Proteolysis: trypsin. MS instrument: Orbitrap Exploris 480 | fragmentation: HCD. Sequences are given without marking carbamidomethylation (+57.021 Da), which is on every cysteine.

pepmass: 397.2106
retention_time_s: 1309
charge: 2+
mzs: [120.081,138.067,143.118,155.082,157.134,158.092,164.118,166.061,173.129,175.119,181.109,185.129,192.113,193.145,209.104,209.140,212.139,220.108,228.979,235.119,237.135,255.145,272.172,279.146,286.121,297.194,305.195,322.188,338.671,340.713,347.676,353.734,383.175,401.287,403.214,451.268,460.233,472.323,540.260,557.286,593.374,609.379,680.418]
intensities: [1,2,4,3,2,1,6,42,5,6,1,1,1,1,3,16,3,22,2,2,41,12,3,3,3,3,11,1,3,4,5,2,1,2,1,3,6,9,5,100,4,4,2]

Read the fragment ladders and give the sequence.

Precursor m/z 397.2106 at 2+ works out to 792.407 Da neutral mass.

In the y series, reading runs from the C-terminus and begins at water plus a proton (19.018):
y1 175.119: +156.101 = R
y2 272.172: +97.053 = P
y3 403.214: +131.042 = M
y4 460.233: +57.019 = G
y5 557.286: +97.053 = P
The gap from the last y ion to the whole peptide (MH+) is 236.13, which corresponds to a mass that would fit H + V

Together the steps give <gap 236.13>PGMPR, with each open stretch written as its mass.

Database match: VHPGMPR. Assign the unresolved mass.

Gap 236.13 -> VH (236.127)
Its calculated mass is 792.406 Da, and the precursor gives 792.407.

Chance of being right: 99%
Assignments: 175.119 = y1; 272.172 = y2; 403.214 = y3; 460.233 = y4; 557.286 = y5; 279.146 = y5 2+; 347.676 = y6 2+; 237.135 = b2; 158.092 = y1-NH3; 255.145 = y2-NH3; 540.260 = y5-NH3; 209.140 = a2; 155.082 = int. PG; 235.119 = int. HP; 286.121 = int. PGM; 383.175 = int. PGMP